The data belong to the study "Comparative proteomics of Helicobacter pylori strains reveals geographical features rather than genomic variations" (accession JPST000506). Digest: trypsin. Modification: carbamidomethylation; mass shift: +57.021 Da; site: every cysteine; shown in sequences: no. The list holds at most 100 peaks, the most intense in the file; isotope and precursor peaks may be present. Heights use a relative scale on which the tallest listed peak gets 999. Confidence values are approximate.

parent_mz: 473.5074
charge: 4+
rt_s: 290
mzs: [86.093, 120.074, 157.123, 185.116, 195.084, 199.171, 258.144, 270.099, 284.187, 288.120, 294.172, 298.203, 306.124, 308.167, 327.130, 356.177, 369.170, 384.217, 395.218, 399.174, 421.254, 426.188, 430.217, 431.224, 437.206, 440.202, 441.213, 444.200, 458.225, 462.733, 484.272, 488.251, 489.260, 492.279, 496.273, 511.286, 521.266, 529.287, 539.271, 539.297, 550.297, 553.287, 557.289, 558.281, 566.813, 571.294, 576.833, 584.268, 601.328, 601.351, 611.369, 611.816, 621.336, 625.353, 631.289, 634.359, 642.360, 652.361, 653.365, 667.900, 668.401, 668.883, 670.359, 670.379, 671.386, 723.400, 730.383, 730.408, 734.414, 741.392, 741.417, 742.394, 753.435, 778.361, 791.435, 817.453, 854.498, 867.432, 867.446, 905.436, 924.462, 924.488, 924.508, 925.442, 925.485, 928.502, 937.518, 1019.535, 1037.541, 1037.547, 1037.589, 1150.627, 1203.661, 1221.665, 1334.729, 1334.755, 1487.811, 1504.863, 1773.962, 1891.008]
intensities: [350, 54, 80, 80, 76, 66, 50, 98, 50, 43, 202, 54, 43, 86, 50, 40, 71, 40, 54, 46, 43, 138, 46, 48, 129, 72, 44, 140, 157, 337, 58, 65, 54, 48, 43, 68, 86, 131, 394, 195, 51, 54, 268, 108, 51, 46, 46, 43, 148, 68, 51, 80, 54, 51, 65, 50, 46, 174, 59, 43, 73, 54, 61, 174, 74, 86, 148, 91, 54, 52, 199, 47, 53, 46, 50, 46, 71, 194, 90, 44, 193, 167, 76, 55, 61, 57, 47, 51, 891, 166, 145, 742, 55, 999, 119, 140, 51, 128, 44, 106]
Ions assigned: 258.144 b_3 | 288.120 int. GTE | 369.170 b_4-H2O | 384.217 y_10+++ | 421.254 int. ILGH | 426.188 b_5-H2O | 444.200 b_5 | 462.733 y_8++ | 488.251 y_4 | 539.271 b_6-H2O | 557.289 b_6 | 566.813 y_10-H2O++ | 601.351 y_5 | 652.361 b_7-H2O | 653.365 b_7-H2O M+1 | 670.379 b_7 | 671.386 b_7 M+1 | 723.400 b_8-H2O | 730.383 y_6 | 741.417 b_8 | 817.453 y_15++ | 854.498 b_9 | 867.446 y_7 | 924.462 y_8 | 1019.535 y_9-H2O | 1037.547 y_9 | 1150.627 y_10 | 1203.661 y_11-H2O | 1221.665 y_11 | 1334.755 y_12 | 1487.811 y_14-NH3 | 1504.863 y_14 | 1773.962 y_17-H2O
Suggested sequence: VGTEGLLAILGHELGHFK
Confidence in the match: firm
Close rivals: none close
Calculated mass: 1890.0363 Da
Mass error: -18.9 ppm
Bond coverage: 12 of 17
Stretches of unproven order: V1-T3, G15-K18